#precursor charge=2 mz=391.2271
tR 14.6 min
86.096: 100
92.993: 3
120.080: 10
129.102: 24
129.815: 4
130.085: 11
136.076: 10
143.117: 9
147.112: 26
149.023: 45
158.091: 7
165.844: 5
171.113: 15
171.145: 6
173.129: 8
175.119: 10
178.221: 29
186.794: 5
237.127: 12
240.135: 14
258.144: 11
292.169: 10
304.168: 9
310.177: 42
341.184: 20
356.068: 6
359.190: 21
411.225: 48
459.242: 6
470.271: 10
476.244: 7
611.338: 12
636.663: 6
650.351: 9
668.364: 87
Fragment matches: 147.11 y1, 310.18 y2, 411.23 y3, 611.34 y5, 668.36 y6, 171.11 b2, 258.14 b3, 129.10 y1-H2O, 130.09 y1-NH3, 650.35 y6-H2O, 240.14 b3-H2O, 143.12 a2, 359.19 GSIT internal, 86.10 immonium L/I, 136.08 immonium Y
Peptide call: IGSITYK
ID confidence: very high, 99%
Mods: none; Theoretical neutral mass: 780.4382 Da; Precursor mass error: +1.9 ppm; Intensity explained: 67%; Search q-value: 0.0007; Protein match: Large ribosomal subunit protein uL11c (rpl11, M9PS16); Residues the ladder does not order: none

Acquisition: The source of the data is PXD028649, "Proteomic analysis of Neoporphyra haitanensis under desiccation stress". The material is from Pyropia haitanensis. The study asks how the intertidal red alga Neoporphyra haitanensis responds at the protein level to desiccation and rehydration cycling. Thalli were air-dried to set relative water contents and then rehydrated. These runs compare fully hydrated thalli with thalli dried to 5% relative water content, using label-free proteomics. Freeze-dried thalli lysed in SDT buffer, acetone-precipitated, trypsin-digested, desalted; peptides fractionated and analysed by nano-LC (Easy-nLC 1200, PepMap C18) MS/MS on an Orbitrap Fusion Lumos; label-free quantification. Experimental condition: material: thalli; treatment: desiccation to 5% relative water content. For digestion, trypsin was used. Spectra were acquired by HCD fragmentation; the instrument was Orbitrap Fusion Lumos.